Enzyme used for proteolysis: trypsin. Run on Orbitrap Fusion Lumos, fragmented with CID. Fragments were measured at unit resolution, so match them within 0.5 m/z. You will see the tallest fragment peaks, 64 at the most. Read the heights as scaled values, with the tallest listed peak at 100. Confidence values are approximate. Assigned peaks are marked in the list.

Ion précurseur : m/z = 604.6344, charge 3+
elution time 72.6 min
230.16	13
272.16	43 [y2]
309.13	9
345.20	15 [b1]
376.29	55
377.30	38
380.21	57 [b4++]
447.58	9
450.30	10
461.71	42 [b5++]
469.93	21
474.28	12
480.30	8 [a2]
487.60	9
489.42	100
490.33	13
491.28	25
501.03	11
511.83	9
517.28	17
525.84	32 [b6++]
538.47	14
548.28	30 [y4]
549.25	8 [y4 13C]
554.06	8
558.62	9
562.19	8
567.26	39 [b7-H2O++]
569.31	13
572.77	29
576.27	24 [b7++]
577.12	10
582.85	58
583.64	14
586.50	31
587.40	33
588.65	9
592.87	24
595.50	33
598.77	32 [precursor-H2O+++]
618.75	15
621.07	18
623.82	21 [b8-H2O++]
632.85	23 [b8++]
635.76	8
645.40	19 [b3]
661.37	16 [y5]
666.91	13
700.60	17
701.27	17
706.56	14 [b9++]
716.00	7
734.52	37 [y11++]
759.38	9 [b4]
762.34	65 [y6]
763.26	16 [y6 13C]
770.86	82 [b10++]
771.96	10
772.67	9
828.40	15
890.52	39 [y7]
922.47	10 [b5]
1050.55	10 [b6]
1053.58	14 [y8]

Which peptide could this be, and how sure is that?
[TMT6plex]-DYHNYQTLFEPR
Reliability: 0.99
Other possibilities: n/a

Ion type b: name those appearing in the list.
b1, b3, b4, b5, b6, b7, b8, b9 and b10.

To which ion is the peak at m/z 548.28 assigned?
The peak at m/z 548.28 is assigned to y4, which represents the last 4 residues (FEPR), charge 1+.

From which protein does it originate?
FMR1-interacting protein NUFIP1 (NUFIP1, Q9UHK0), residues 437 to 448.